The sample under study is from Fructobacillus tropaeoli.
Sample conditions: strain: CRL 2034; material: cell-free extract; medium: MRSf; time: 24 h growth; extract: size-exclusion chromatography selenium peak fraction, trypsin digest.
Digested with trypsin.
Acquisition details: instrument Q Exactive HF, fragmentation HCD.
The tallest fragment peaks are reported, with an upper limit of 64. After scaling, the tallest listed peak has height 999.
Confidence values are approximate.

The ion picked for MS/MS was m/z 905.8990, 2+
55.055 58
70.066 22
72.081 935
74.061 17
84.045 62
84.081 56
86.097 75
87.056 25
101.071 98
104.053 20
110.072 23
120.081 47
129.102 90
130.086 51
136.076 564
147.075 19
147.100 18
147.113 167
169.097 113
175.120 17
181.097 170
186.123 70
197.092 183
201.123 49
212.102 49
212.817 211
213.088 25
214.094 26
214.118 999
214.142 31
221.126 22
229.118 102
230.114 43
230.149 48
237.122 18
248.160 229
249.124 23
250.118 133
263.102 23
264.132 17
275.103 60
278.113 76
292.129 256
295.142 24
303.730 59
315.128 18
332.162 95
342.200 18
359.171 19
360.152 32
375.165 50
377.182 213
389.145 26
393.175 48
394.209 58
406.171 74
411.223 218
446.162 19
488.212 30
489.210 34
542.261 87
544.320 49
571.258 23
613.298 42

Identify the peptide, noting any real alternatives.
{"VNYQTFDSNEAMYTK": "99%"}

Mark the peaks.
V immonium 72.081 | T immonium 74.061 | E-H2O immonium 84.045 | K-NH3 immonium 84.081 | N immonium 87.056 | Q immonium 101.071 | M immonium 104.053 | F immonium 120.081 | y1-H2O+ 129.102 | y1-NH3+ 130.086 | Y immonium 136.076 | y1+ 147.113 | a2+ 186.123 | b2-NH3+ 197.092 | internal QT-H2O 212.102 | b2+ 214.118 | internal QT 230.114 | y2-H2O+ 230.149 | y2+ 248.160 | internal TF 249.124 | internal NY-CO 250.118 | internal FD 263.102 | internal YQ-CO 264.132 | internal NY 278.113 | internal YQ 292.129 | internal NEA 315.128 | b3-H2O+ 359.171 | b3-NH3+ 360.152 | internal YQT-H2O 375.165 | b3+ 377.182 | internal YQT 393.175 | internal NYQ 406.171 | y3+ 411.223 | b4-NH3+ 488.212 | y4+ 542.261 | y5+ 613.298

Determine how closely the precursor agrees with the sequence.
We calculate m/z 905.9013, so the error is -2.5 ppm.

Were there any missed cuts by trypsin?
It has none.

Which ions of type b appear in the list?
b2 and b3.